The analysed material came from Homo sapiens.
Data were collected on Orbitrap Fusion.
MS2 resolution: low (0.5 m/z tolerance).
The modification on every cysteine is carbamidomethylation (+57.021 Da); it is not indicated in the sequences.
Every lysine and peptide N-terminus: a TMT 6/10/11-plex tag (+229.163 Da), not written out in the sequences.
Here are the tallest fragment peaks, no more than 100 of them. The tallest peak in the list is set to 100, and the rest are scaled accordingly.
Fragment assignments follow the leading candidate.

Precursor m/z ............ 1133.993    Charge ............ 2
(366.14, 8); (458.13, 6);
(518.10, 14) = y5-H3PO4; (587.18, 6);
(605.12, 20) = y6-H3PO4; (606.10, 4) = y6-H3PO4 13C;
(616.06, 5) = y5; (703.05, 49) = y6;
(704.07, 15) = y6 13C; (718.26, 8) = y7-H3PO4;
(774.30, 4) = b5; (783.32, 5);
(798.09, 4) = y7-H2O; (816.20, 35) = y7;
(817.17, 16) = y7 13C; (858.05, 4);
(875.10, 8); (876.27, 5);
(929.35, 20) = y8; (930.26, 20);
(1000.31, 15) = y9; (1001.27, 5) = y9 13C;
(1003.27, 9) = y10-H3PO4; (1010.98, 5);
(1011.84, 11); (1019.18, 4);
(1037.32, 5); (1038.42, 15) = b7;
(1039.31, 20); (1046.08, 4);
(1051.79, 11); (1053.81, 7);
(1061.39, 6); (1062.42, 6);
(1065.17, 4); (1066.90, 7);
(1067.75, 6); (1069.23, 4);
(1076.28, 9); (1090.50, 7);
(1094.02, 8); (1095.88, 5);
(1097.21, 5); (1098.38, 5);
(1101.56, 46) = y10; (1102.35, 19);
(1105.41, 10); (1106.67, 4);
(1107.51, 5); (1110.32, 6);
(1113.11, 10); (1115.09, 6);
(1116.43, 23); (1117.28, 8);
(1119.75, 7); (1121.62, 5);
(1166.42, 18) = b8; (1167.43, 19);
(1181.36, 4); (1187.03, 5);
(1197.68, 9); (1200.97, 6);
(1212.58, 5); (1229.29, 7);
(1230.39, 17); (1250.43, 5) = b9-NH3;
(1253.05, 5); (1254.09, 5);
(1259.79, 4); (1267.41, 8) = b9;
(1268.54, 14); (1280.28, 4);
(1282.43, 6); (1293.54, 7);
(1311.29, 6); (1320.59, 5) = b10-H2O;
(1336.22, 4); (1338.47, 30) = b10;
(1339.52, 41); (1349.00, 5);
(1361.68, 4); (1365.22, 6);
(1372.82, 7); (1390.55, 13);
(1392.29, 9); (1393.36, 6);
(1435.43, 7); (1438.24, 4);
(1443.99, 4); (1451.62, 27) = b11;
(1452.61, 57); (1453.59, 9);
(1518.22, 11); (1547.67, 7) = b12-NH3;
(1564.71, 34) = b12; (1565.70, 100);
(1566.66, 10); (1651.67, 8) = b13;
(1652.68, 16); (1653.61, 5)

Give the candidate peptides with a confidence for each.
LNSDDTYQTALLSGS(ph)DEE - 95%

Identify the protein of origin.
Transmembrane protein 45B (TMEM45B, Q96B21), residues 258 to 275.

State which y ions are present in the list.
y5, y6, y7, y8, y9 and y10.

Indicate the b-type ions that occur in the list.
b5, b7, b8, b9, b10, b11, b12 and b13.